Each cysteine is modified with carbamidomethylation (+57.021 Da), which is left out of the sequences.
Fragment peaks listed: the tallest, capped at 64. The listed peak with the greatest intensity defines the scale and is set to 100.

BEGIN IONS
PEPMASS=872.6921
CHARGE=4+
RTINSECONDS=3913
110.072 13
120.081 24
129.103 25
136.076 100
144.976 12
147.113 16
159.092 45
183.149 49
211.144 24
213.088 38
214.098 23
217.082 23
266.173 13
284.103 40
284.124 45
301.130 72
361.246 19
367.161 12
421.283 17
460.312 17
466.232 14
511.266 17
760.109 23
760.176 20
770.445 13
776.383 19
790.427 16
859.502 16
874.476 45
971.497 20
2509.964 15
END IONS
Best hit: WNPLPLSYVTDAPDATVADM[+15.9949]LQDVYHVVTLK
Match probability: 60%
Other candidates: -
Neutral mass: 3486.739 Da
Peak labels: 147.113 is y(1) | 361.246 is y(3) | 460.312 is y(4) | 859.502 is y(7) | 301.130 is b(2) | 511.266 is b(4) | 971.497 is b(8) | 129.103 is y(1)-H2O | 284.103 is b(2)-NH3 | 790.427 is b(7)-H2O | 183.149 is int PL-CO | 211.144 is int PL | 213.088 is int PD | 217.082 is int TD | 284.124 is int DAP | 421.283 is int PLPL | 110.072 is Imm-H | 136.076 is Imm-Y | 159.092 is Imm-W

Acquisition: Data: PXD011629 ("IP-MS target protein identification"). Recorded for this sample: material: SDS-PAGE gel band of immunoprecipitate; treatment: immunoprecipitation with monoclonal antibody; extract: antibody pull-down, in-gel digest. The proteins had been digested by trypsin. Fragmentation | HCD.